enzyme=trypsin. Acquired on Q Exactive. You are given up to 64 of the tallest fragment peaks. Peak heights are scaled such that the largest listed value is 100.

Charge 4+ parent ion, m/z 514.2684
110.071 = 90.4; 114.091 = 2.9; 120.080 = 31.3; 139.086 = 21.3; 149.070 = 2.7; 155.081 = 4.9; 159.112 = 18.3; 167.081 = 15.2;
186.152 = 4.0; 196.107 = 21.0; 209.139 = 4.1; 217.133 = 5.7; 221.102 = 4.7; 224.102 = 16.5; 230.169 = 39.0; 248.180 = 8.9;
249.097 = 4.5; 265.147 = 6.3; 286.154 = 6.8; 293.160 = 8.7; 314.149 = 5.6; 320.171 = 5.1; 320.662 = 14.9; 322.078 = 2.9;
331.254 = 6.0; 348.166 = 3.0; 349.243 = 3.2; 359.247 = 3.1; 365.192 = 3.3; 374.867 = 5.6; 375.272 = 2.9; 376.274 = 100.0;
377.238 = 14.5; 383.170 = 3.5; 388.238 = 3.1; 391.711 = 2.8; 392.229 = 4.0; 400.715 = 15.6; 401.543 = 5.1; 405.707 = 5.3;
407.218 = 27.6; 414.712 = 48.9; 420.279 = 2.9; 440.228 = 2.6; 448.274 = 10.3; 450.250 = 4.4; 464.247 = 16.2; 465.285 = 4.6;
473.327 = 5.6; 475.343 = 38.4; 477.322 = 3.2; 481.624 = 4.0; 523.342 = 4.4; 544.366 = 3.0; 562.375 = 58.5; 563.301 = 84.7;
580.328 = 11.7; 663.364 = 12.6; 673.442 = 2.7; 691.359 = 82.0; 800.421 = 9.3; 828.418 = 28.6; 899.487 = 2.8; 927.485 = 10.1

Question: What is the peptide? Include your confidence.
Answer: [+229.1629]-FADQHVPGS[+79.9663]PFSVK[+229.1629] - 0.99

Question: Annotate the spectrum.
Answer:
m/z 376.27: y1
m/z 475.34: y2
m/z 562.38: y3
m/z 377.24: b1
m/z 448.27: b2
m/z 563.30: b3
m/z 691.36: b4
m/z 828.42: b5
m/z 414.71: b5^2
m/z 927.49: b6
m/z 464.25: b6^2
m/z 359.25: y1-17
m/z 544.37: y3-18
m/z 405.71: b5-18^2
m/z 349.24: a1
m/z 420.28: a2
m/z 663.36: a4
m/z 800.42: a5
m/z 899.49: a6
m/z 155.08: int. PG
m/z 322.08: int. PGS[+79.9663]
m/z 365.19: int. QHV
m/z 110.07: H immonium
m/z 120.08: F immonium
m/z 230.17: intact tag

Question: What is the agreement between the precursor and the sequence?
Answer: From the calculated m/z, 514.2683, an error of +0.3 ppm follows.

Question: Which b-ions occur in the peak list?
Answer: b1, b2, b3, b4, b5 and b6.